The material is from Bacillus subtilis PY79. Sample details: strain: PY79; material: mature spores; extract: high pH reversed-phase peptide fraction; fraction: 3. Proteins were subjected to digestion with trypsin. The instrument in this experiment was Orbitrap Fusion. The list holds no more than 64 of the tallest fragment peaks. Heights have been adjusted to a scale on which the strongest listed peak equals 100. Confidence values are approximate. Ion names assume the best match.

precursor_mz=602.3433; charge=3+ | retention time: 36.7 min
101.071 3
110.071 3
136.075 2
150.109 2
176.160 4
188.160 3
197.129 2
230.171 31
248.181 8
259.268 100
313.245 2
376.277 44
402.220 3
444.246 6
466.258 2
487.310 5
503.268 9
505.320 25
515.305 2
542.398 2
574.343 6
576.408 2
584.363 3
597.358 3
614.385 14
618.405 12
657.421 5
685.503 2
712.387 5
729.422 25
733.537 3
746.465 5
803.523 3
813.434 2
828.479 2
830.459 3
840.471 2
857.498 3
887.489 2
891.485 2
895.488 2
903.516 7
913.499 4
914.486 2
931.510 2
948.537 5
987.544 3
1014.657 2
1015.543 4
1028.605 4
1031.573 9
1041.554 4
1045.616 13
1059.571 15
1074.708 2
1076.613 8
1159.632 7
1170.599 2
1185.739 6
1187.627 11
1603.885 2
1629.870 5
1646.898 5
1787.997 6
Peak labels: 376.277 is y1, 230.171 is tag ion, 505.320 is y2, 1059.571 is b7, 614.385 is b3, 618.405 is y3, 1187.627 is b8, 1031.573 is a7, 1076.613 is y7, 1159.632 is a8, 903.516 is a6, 746.465 is y4, 487.310 is y2-H2O, 712.387 is b4-NH3, 913.499 is b6-H2O, 1041.554 is b7-H2O, 830.459 is b5, 857.498 is y5-NH3, 101.071 is immonium Q, 597.358 is b3-NH3, 813.434 is b5-NH3, 1170.599 is b8-NH3, 931.510 is b6, 914.486 is b6-NH3, 466.258 is b6(2+)
Best hit: [TMT6plex]-RLDDTTQQIEK[TMT6plex]
Probability: 0.99
Calculated mass: 1804.0096 Da
Mass error: -0.9 ppm
Explained intensity: 47%
From protein: Replication initiation control protein YabA (yabA, P37542)
Taxon: Bacillus subtilis
Observed mass: 1804.008 Da
Residues whose order the peaks leave open: R1-D3